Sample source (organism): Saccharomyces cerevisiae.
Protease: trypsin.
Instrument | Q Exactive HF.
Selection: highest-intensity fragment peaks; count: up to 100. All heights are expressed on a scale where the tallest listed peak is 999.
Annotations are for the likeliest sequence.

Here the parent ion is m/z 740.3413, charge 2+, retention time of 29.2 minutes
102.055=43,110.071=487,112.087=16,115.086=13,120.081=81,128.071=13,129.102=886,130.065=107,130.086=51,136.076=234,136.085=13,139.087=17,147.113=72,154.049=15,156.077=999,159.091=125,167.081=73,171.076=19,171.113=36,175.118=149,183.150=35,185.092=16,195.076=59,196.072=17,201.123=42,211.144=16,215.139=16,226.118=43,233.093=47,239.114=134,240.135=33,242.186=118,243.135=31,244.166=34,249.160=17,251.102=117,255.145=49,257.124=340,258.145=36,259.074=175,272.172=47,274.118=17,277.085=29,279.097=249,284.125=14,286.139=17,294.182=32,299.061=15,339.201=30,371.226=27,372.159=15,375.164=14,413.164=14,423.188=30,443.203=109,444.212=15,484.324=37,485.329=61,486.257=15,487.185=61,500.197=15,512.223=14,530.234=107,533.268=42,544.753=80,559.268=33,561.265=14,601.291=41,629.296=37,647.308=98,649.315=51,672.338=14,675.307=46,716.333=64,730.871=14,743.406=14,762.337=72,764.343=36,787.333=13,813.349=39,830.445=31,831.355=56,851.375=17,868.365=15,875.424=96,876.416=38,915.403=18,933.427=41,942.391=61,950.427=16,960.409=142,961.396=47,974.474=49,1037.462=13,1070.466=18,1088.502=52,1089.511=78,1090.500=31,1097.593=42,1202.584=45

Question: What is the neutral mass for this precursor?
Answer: 1478.668 Da, found by subtracting 1.00728 from the m/z and multiplying the difference by 2.

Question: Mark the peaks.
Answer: y1 = 156.077, y2 = 257.124, y3 = 443.203, y4 = 530.234, y5 = 629.296, y6 = 716.333, y7 = 831.355, y8 = 960.409, y9 = 1088.502, y9++ = 544.753, y10++ = 601.291, b2 = 279.097, b5 = 649.315, b6 = 764.343, b7 = 851.375, b9 = 1037.462, y2-H2O = 239.114, y4-H2O = 512.223, y7-H2O = 813.349, y8-H2O = 942.391, b8-NH3 = 933.427, a2 = 251.102, int. KE-H2O = 240.135, int. LK = 242.186, int. KE = 258.145, int. SW = 274.118, int. LKE = 371.226, int. SWT = 375.164, int. DLKE = 486.257, imm E = 102.055, imm H = 110.071, imm Y = 136.076, imm W = 159.091

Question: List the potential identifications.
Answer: YDLKEDSVSWTH
Match probability: 99%

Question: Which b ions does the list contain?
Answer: b2, b5, b6, b7 and b9.

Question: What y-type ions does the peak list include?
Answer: y1, y2, y3, y4, y5, y6, y7, y8, y9 and y10.